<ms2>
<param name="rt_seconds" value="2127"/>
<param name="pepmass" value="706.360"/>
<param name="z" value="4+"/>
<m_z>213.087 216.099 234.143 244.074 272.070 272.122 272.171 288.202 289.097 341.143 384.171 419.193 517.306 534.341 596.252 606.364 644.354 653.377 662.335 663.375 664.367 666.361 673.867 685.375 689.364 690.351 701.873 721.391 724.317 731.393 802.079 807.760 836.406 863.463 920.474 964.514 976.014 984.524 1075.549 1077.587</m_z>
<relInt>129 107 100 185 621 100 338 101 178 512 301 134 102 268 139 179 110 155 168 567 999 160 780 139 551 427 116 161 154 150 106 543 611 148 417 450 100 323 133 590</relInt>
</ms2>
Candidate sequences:
* QC[Carbamidomethyl]LPDQLKDTTFAQVLKDDTTTKR - 90%
PTMs: carbamidomethylation on C2
Monoisotopic mass: 2821.4280 Da
Matched intensity: 44%
Protein match: CCR4-NOT transcription complex subunit 9 (CNOT9, Q92600)
Residues the ladder does not order: Q1-C2, P4-L7, D9-V15, T20-R24
Marked peaks: 213.09 int. PD | 272.07 b2-NH3+ | 289.10 b2+ | 384.17 b3-H2O+ | 596.25 b5-H2O+ | 606.36 y5+ | 644.35 y11-NH3++ | 701.87 precursor-H2O++++ | 721.39 y6+ | 724.32 b6-H2O+ | 807.76 y21+++ | 836.41 y7+ | 920.47 y16++ | 964.51 y8+ | 976.01 y17-NH3++ | 984.52 y17++ | 1077.59 y9+

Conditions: Organism of origin: Homo sapiens. Experimental condition: material: lung tissue; clinical group: lung squamous cell carcinoma tumor; method: label-free LC-MS/MS, Q Exactive, basic reversed-phase fractionation; fraction: bRPLC fraction 03. Proteolytic enzyme: trypsin. Peptides were fragmented with HCD.